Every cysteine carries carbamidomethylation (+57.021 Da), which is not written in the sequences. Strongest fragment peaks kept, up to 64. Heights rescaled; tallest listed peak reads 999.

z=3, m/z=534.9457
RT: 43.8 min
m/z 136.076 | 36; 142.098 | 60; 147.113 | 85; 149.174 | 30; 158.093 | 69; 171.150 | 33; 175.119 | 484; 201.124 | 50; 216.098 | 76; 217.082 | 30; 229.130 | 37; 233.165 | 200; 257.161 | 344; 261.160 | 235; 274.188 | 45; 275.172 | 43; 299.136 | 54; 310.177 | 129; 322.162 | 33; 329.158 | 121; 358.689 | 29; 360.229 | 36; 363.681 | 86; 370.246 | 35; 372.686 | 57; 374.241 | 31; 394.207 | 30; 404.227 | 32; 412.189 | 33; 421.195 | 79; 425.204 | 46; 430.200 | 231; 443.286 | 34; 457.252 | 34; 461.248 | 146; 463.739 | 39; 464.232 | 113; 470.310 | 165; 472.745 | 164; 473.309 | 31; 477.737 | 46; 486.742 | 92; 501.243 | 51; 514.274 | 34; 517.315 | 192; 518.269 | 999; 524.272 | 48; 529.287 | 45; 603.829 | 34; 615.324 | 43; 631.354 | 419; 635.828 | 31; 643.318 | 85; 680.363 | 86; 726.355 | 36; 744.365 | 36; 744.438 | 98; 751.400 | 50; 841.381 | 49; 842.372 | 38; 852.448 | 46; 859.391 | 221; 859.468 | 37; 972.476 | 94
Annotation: 175.12 -> y1 +R, 404.23 -> y4 +SAA, 461.25 -> y5 +G, 518.27 -> y6 +G, 631.35 -> y7 +L, 744.44 -> y8 +L, 859.47 -> y9 +D, 329.16 -> b3 +RGD, 457.25 -> b4 +K, 229.13 -> b4 2+, 514.27 -> b5 +G, 643.32 -> b6 +E, 322.16 -> b6 2+, 744.37 -> b7 +T, 372.69 -> b7 2+, 859.39 -> b8 +D, 430.20 -> b8 2+, 972.48 -> b9 +L, 486.74 -> b9 2+, 158.09 -> y1-NH3, 501.24 -> y6-NH3, 726.36 -> b7-H2O, 363.68 -> b7-H2O 2+, 841.38 -> b8-H2O, 842.37 -> b8-NH3, 421.20 -> b8-H2O 2+, 477.74 -> b9-H2O 2+, 615.32 -> a6, 216.10 -> int GSA, 217.08 -> int TD
Peptide call: RGDKGETDLLGGSAAR (99%)
PTMs: none
Source protein: Corrinoid adenosyltransferase (HMPREF0397_0642, D5RBQ7)
Position in protein: 16-31
Organism: Fusobacterium nucleatum

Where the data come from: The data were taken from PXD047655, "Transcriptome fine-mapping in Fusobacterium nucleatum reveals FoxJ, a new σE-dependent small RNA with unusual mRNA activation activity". Sample from Fusobacterium nucleatum subsp. nucleatum ATCC 23726. The proteins underwent trypsin digestion. Instrument: Orbitrap Fusion; fragmentation: HCD.